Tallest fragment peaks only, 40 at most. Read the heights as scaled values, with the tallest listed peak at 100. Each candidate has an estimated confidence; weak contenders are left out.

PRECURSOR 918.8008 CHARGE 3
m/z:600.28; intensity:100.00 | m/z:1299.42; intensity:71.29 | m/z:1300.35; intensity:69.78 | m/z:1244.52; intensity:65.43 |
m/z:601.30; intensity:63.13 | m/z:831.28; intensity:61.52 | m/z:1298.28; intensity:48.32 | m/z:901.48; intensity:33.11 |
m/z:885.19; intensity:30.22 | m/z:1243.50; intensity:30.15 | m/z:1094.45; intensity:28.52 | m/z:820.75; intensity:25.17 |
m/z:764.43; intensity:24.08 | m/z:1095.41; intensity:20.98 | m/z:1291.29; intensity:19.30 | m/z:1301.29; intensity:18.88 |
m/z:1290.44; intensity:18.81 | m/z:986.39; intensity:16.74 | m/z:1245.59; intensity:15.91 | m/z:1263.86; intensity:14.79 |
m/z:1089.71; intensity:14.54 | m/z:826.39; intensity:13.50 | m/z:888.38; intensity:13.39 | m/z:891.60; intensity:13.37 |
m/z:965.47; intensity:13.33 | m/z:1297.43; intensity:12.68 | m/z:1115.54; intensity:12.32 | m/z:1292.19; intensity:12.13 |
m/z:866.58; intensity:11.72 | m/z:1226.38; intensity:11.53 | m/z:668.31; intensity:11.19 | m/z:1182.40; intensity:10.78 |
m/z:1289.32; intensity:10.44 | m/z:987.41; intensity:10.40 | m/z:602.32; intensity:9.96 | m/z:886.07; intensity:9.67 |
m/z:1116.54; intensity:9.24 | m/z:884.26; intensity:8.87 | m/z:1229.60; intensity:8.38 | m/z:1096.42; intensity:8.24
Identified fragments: y3 at 668.31 | y5 at 826.39 | y6 at 986.39 | y7 at 1115.54 | y9++ at 831.28 | y10++ at 888.38 | y16++ at 1182.40 | b5 at 764.43 | b8 at 1094.45 | b10++ at 820.75 | b11++ at 885.19 | b12++ at 965.47 | y6 M+1 at 987.41 | b8 M+1 at 1095.41 | y7 M+1 at 1116.54
Best candidate: (tmtpro)-SGEGENTDK(tmtpro)LEC(cam)GTC(cam)GK(tmtpro)
Probability correct: 0.99
Also possible: none close
Modified residues: a TMTpro tag on the N-terminus, a TMTpro tag on K9, carbamidomethylation on C12, carbamidomethylation on C15 and a TMTpro tag on K17 | Molecular formula: C94[13C]21H191N25[15N]6O41S2 | Calculated monoisotopic mass: 2753.3782 Da | Precursor mass error: +0.9 ppm | Bonds covered: 8 of 16 | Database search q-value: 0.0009 | Source protein: Zinc finger homeobox protein 4 (ZFHX4, Q86UP3) | Location: 1892-1908 | Measured neutral mass: 2753.381 Da | Residues the ladder does not order: G2-E5, N6-T7, K9-L10, G13-T14, C15-K17

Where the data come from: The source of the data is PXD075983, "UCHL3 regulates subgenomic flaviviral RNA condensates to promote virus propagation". The sample under study is from Homo sapiens. The sample: strain: HEK293; material: streptavidin pulldown of cell lysate; extract: biotinylated proteins (BASU proximity labelling, streptavidin enrichment); mixed conditions: ZIKV sfRNA-BoxB or control RNA motif, Zika virus or mock infection. Digestion was done with trypsin. How were the spectra acquired? On Q Exactive HF, using CID. Expect fragment mass errors of up to 0.5 m/z.